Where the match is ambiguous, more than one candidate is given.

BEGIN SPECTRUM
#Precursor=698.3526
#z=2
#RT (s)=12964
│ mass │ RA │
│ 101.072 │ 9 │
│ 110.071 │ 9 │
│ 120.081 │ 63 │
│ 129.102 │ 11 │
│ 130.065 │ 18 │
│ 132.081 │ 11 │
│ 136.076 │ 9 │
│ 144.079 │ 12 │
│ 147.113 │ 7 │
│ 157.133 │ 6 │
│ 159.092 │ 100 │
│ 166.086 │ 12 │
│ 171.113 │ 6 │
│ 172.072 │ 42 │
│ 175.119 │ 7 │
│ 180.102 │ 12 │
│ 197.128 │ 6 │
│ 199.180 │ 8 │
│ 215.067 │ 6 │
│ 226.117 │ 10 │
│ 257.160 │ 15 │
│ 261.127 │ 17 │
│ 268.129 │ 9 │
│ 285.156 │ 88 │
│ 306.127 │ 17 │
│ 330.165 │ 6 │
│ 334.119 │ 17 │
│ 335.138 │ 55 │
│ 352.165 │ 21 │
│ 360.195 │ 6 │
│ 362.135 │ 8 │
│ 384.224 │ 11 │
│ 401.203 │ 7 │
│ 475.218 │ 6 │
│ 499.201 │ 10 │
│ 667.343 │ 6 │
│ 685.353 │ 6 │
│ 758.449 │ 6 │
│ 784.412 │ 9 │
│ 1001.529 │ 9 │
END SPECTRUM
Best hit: NGLVATEVLM[+15.9949]WF
How sure: 99%
Mods: oxidation on M10; Elemental formula: C65H98N14O18S; Calculated monoisotopic mass: 1394.6904 Da; Share of listed intensity explained: 68%; Backbone bonds with an ion: 7 of 11; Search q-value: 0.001; Peptide ends: one end was not made by the enzyme; Order not fixed by the main ion series: N1-G2, A5-E7, V8-L9
Fragment assignments: 159.092 -> imm. W | 285.156 -> b3 | 120.081 -> imm. F | 172.072 -> b2 | 352.165 -> y2 | 334.119 -> int M[+15.9949]W | 261.127 -> int LM[+15.9949] | 306.127 -> int M[+15.9949]W-CO | 257.160 -> a3 | 166.086 -> y1 | 144.079 -> a2 | 384.224 -> b4 | 499.201 -> y3 | 268.129 -> b3-NH3 | 401.203 -> int VATE | 667.343 -> b7-H2O | 330.165 -> int TEV | 685.353 -> b7 | 360.195 -> int VLM[+15.9949] | 171.113 -> int GL

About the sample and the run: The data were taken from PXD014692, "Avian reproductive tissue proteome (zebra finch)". Sample from Taeniopygia guttata. Recorded for this sample: run type: fraction series; extract: RIPA buffer protein extract, SDS-PAGE in-gel tryptic digest. Digestion enzyme: trypsin. Mass spectrometer: Q Exactive. Fragmentation method: HCD.